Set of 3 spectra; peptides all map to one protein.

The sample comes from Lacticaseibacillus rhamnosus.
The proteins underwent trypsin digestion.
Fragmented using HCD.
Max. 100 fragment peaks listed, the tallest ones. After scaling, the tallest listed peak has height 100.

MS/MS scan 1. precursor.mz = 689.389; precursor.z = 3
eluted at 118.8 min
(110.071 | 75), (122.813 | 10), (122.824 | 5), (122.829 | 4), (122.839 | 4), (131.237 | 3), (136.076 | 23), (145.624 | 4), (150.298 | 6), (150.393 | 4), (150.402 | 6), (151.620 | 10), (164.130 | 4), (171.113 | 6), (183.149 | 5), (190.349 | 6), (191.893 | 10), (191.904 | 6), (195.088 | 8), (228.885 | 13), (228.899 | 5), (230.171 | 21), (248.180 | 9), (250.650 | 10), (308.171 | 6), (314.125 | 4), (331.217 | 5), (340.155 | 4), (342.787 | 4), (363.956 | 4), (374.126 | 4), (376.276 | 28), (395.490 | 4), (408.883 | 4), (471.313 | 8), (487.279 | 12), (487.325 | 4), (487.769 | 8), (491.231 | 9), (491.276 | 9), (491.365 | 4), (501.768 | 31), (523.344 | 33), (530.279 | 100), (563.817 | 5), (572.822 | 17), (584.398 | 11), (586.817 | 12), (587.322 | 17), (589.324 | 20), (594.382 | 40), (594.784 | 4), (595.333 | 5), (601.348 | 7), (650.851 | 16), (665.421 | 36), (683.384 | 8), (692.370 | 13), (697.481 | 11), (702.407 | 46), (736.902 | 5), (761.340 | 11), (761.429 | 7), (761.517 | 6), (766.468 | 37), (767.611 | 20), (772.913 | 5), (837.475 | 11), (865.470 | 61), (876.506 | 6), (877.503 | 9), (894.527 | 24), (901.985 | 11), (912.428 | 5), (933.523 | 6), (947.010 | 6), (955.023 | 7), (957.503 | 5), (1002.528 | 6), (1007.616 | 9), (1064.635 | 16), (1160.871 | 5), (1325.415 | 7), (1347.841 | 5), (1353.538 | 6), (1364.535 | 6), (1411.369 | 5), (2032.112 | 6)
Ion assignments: y1 +K(tmt) 376.276, y2 +F 523.344, y3 +A 594.382, y4 +A 665.421, y5 +T 766.468, y6 +Q 894.527, y7 +I 1007.616, y8 +G 1064.635, y9^2 +H 601.348, b3 +(tmt)-EVM 589.324, b4 +L 702.407, b5 +Y 865.470, b6 +H 1002.528, b6^2 501.768, b7^2 +G 530.279, b8^2 +I 586.817, b9^2 +Q 650.851, y6-17 877.503, b10-18^2 692.370, a1 331.217, a5 837.475, precursor-18^3 683.384, GI internal 171.113, HG internal 195.088, HGI internal 308.171, H immonium 110.071, Y immonium 136.076, cleaved tag 230.171, b8^2 13C 587.322
First choice: (tmt)-EVMLYHGIQTAAFK(tmt)
Estimated confidence: very strong

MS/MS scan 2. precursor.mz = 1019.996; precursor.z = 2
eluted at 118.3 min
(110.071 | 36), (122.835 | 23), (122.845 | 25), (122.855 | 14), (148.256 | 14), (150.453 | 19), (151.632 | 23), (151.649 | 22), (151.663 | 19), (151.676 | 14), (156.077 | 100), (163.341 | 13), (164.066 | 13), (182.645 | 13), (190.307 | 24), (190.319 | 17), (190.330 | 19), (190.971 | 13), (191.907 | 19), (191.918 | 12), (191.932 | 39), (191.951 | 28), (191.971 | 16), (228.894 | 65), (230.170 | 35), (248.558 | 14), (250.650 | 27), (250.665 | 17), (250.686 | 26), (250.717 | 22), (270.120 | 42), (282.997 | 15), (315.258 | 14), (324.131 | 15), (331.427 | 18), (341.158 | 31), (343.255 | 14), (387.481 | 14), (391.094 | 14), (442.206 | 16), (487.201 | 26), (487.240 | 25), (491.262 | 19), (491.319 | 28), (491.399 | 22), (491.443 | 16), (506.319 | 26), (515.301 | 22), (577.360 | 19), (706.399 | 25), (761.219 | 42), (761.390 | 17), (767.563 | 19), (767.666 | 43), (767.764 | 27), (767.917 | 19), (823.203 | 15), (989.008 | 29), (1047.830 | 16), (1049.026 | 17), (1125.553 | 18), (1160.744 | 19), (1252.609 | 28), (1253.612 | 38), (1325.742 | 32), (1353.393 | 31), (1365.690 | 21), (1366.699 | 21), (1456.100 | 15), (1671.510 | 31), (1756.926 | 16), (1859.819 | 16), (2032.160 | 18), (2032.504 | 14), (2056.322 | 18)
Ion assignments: y1 +H 156.077, y2 +N 270.120, y3 +A 341.158, y4 +T 442.206, b1 +(tmt)-L 343.255, b2 +Y 506.319, b3 +A 577.360, b4 +E 706.399, b10 1252.609, b11 +I 1365.690, y3-17 324.131, a1 315.258, H immonium 110.071, cleaved tag 230.170, b10 13C 1253.612, b11 13C 1366.699
First choice: (tmt)-LYAEGMTEAGIMTTANH
Estimated confidence: very strong

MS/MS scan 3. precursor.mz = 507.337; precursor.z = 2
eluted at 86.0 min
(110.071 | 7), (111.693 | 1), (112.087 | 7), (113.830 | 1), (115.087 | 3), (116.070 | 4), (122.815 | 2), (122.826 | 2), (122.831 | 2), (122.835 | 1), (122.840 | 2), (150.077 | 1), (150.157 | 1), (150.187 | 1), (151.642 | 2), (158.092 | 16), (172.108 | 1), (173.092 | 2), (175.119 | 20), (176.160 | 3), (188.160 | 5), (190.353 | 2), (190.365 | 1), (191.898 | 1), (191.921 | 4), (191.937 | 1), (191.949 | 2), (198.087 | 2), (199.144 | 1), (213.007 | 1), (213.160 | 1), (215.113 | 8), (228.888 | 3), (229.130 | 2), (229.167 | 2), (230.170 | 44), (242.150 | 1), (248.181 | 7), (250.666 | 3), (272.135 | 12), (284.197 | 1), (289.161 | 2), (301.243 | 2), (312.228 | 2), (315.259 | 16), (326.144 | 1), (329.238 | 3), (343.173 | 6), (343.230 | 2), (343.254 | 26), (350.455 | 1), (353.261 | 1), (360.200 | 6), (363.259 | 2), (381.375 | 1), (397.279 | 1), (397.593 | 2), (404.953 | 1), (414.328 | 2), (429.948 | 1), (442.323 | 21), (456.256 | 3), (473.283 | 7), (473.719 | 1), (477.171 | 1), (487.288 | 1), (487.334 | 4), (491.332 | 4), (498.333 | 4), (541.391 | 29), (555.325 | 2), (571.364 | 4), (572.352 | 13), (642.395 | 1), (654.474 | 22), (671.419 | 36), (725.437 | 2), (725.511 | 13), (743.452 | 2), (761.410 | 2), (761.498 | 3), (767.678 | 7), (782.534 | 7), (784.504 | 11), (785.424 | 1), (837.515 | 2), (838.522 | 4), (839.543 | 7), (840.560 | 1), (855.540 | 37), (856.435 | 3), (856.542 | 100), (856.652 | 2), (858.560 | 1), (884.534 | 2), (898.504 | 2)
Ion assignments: y1 +R 175.119, y3 +GG 289.161, y4 +A 360.200, y5 +L 473.283, y6 +V 572.352, y7 +V 671.419, b1 +(tmt)-I 343.254, b2 +V 442.323, b3 +V 541.391, b4 +L 654.474, b5 +A 725.511, b6 +G 782.534, y1-17 158.092, y2-17 215.113, y3-17 272.135, y4-17 343.173, y5-17 456.256, y6-17 555.325, a1 315.259, a2 414.328, precursor-18^2 498.333, VV internal 199.144, VL internal 213.160, LAG internal 242.150, VLA internal 284.197, VVL internal 312.228, R-17 immonium 112.087, cleaved tag 230.170
First choice: (tmt)-IVVLAGGR
Estimated confidence: very strong

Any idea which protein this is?
D-alanine--D-alanine ligase (ddl, A0AAC9M080).

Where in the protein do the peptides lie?
IVVLAGGR (3-10), EVMLYHGIQTAAFK (146-159), LYAEGMTEAGIMTTANH (344-360).

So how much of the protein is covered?
39 of 360 amino acid residues (11%).